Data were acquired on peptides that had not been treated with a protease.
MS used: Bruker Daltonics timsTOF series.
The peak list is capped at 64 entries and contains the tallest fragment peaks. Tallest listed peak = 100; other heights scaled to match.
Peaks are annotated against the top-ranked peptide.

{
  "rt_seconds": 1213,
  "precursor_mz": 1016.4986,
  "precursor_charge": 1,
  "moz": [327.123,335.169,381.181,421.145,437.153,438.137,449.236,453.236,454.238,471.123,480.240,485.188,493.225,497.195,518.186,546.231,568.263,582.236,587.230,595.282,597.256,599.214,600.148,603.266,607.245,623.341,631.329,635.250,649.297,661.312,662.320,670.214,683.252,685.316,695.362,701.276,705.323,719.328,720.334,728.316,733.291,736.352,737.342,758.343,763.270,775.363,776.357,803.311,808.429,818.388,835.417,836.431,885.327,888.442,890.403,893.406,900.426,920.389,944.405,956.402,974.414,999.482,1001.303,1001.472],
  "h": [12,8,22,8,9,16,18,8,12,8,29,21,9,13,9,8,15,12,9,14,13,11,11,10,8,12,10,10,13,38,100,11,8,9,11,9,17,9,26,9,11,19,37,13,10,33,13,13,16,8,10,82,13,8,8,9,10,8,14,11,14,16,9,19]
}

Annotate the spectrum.
449.236 → y4
661.312 → y6
775.363 → y7
453.236 → b4
568.263 → b5
736.352 → b7
835.417 → b8
719.328 → b7-NH3
818.388 → b8-NH3
999.482 → p-NH3
776.357 → y7 isotope

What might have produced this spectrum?
IQNPDPAVY (confidence 99%)